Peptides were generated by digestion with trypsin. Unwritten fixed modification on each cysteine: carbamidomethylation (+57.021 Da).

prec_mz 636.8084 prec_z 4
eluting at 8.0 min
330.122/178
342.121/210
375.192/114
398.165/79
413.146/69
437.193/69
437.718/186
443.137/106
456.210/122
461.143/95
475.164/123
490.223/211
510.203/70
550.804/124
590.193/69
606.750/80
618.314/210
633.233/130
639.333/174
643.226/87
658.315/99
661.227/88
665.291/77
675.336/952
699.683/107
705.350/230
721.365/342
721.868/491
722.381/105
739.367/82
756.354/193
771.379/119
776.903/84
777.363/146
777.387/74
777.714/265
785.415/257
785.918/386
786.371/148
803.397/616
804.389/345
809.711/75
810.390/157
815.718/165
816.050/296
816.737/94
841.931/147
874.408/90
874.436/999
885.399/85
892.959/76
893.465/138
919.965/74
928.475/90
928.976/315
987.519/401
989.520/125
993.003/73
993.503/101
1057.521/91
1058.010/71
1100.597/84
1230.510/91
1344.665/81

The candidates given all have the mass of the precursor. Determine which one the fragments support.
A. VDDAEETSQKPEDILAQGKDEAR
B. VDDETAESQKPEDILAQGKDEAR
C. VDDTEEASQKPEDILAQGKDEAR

Answer: C
Matched b and y ion counts: 17 for A, 18 for B and 21 for C.

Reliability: 0.99
Ion assignments: 375.19 -> y3+, 437.72 -> y8++, 475.16 -> int DTEE, 490.22 -> y4+, 550.80 -> y10++, 618.31 -> y5+, 639.33 -> int PEDILA, 658.32 -> y6-NH3+, 665.29 -> b12++, 675.34 -> y6+, 705.35 -> y19+++, 721.37 -> y13++, 721.87 -> y13++ isotope, 776.90 -> y14-NH3++, 777.36 -> y21+++, 785.42 -> y14++, 785.92 -> y14++ isotope, 786.37 -> y7-NH3+, 803.40 -> y7+, 815.72 -> y22+++, 816.05 -> y22+++ isotope, 874.44 -> y8+, 892.96 -> y16++, 893.47 -> y16++ isotope, 919.97 -> y17-NH3++, 928.48 -> y17++, 987.52 -> y9+, 993.00 -> y18++, 993.50 -> y18++ isotope, 1057.52 -> y19++, 1100.60 -> y10+, 1344.67 -> y12+